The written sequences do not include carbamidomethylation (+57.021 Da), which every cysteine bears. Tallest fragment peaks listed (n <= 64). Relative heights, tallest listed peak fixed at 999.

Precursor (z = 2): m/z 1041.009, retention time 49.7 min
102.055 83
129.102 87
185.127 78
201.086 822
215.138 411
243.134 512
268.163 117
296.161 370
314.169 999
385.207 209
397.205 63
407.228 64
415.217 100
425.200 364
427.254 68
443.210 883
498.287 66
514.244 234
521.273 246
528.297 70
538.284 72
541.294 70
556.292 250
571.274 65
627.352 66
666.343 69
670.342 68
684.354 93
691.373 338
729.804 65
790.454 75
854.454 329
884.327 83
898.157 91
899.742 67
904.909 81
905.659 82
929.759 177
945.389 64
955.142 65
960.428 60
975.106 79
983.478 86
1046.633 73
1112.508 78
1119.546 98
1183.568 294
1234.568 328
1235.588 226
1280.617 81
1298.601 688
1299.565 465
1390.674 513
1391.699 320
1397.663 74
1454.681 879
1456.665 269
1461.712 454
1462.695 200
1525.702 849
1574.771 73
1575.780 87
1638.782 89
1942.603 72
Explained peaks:
mz,ion
102.055,a1
129.102,y1-H2O
185.127,internal-LA
201.086,internal-AE
215.138,a2
243.134,b2
296.161,b3-H2O
314.169,b3
385.207,internal-AEIA
407.228,y3
415.217,a4
425.200,b4-H2O
427.254,internal-LAEI
443.210,b4
521.273,y4
528.297,a5
538.284,b5-H2O
556.292,b5
666.343,b7-H2O
684.354,b7
691.373,y6
854.454,y7
983.478,y8
1112.508,y9
1183.568,y10
1298.601,y11
1390.674,y13-CH4SO
1397.663,y12
1454.681,y13
1461.712,y14-CH4SO
1525.702,y14
1638.782,y15
Rank 1: ELAEIAGVDAEEYGLNM[Oxidation]LK, confident
Calculated mass: 2080.0034 Da | Matched intensity: 72% | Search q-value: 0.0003 | Observed mass: 2080.003 Da | Residues whose order the peaks leave open: E1-L2, G14-L15, M17-K19

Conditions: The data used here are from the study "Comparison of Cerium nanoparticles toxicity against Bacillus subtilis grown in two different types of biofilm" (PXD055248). Organism: Bacillus subtilis. Sample conditions: strain: NCIB3610. Protein cleavage by trypsin. Measured on Q Exactive.